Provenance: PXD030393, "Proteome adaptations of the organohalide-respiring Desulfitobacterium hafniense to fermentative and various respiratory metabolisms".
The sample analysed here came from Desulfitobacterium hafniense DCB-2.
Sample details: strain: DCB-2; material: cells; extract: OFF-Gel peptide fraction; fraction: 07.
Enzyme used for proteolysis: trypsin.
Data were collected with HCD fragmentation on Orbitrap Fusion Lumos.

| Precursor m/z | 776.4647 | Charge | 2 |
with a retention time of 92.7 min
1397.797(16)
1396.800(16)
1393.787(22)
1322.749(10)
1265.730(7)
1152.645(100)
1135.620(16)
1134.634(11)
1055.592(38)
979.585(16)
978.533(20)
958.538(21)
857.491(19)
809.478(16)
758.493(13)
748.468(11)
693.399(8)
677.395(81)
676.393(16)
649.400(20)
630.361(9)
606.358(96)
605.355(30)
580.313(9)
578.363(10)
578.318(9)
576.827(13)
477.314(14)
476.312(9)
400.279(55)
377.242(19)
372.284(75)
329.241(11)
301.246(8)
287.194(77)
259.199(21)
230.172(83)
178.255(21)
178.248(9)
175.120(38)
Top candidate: [+229.1629]-GLPPTGGLGIGIDR, 0.99
Mods: a TMT 6/10/11-plex tag on the N-terminus
Theoretical neutral mass: 1550.8983 Da
Mass error: +10.6 ppm
Backbone bonds with an ion: 9 of 13
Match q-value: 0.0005
Protein: Lysine--tRNA ligase (lysS, B8FZE8)
Observed mass: 1550.915 Da
Peptide ends: one end was not made by the enzyme
Peaks accounted for:
y1 +R	175.120
y6	630.361
y9 +GGL	857.491
y10 +T	958.538
y11 +P	1055.592
y12 +P	1152.645
y12^2	576.827
y13 +L	1265.730
b1 +[+229.1629]-G	287.194
b2 +L	400.279
b7	809.478
b9 +LG	979.585
y12-H2O	1134.634
y12-NH3	1135.620
a1	259.199
a2	372.284
whole tag	230.172